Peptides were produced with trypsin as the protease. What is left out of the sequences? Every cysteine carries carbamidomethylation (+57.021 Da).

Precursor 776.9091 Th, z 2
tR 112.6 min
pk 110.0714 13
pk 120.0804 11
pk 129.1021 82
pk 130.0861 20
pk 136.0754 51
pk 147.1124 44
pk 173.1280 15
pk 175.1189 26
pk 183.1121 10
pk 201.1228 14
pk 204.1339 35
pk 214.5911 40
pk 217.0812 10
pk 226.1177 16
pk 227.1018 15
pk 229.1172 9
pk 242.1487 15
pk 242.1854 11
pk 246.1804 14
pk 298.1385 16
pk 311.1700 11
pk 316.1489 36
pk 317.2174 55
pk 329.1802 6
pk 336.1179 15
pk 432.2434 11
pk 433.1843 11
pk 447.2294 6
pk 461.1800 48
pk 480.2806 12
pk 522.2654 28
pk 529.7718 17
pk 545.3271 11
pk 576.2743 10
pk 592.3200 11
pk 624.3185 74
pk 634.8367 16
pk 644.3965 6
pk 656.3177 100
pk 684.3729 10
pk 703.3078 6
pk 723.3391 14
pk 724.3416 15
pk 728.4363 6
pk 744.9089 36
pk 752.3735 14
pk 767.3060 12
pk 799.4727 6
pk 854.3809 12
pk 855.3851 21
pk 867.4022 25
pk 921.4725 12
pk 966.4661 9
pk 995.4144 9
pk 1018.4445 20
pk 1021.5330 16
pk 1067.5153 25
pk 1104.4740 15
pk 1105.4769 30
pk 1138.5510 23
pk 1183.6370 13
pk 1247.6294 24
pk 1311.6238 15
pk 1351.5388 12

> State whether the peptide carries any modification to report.
Yes, as follows: oxidation on M5 and oxidation on M6.

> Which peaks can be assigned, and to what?
* 147.1124 = y1 +K
* 246.1804 = y2 +V
* 317.2174 = y3 +A
* 432.2434 = y4 +D
* 545.3271 = y5 +I
* 644.3965 = y6 +V
* 1311.6238 = y11
* 656.3177 = y11 2+
* 242.1854 = b2 +KL
* 129.1021 = y1-H2O
* 130.0861 = y1-NH3
* 921.4725 = y8-NH3
* 1021.5330 = y9-CH4SO
* 1067.5153 = y9-H2O
* 1247.6294 = y11-CH4SO
* 624.3185 = y11-CH4SO 2+
* 744.9089 = precursor-CH4SO 2+
* 767.3060 = PEM[Oxidation]M[Oxidation]FV internal
* 120.0804 = Imm-F

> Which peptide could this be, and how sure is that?
KLPEM[Oxidation]M[Oxidation]FVIDAVK (99%)

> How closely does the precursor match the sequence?
The calculated m/z is 776.9093, so the error is -0.3 ppm.

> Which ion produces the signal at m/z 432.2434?
The annotation at m/z 432.2434 is y4, which stands for the last 4 residues (DAVK), charge 1+.

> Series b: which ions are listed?
b2.